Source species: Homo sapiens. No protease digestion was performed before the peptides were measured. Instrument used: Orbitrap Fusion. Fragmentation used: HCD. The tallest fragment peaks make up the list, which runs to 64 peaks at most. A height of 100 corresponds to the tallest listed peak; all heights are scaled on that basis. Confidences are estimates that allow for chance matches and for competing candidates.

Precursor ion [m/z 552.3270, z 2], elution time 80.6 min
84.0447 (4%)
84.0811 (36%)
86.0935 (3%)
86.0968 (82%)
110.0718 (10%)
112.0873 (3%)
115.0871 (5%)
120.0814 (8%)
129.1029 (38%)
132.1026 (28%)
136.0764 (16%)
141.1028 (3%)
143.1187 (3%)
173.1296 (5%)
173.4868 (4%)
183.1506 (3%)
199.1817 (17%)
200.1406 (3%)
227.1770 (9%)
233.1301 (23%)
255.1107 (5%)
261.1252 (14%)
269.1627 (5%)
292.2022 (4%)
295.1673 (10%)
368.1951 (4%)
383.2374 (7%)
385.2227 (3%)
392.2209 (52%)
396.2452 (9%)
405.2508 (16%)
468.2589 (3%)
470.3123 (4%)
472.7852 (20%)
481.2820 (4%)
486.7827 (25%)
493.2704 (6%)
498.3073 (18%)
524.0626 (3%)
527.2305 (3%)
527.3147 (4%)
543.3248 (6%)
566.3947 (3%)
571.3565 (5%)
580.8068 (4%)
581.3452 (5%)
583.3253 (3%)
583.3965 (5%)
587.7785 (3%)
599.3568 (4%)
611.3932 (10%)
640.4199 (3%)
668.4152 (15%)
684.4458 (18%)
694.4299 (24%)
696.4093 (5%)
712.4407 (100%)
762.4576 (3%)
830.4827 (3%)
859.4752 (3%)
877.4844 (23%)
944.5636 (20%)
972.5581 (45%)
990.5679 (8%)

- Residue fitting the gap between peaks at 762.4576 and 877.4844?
  Spacing 115.0268 -> aspartate (D), residue mass 115.0269.

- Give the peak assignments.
  132.1026: y1 +L
295.1673: y2 +Y
392.2209: y3 +P
493.2704: y4 +T
762.4576: y6 +RI
877.4844: y7 +D
990.5679: y8 +L
227.1770: b2 +LL
498.3073: b4 +DR
611.3932: b5 +I
712.4407: b6 +T
405.2508: b7^2+ +P
972.5581: b8 +Y
486.7827: b8^2+
859.4752: y7-18
481.2820: b4-17
694.4299: b6-18
396.2452: b7-18^2+
199.1817: a2
470.3123: a4
583.3965: a5
684.4458: a6
944.5636: a8
543.3248: parent-18^2+
233.1301: PY-28 internal
261.1252: PY internal
385.2227: LDR internal
86.0968: immonium L/I
112.0873: immonium R-17
136.0764: immonium Y

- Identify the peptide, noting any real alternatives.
  LLDRITPYL (confident, 99%)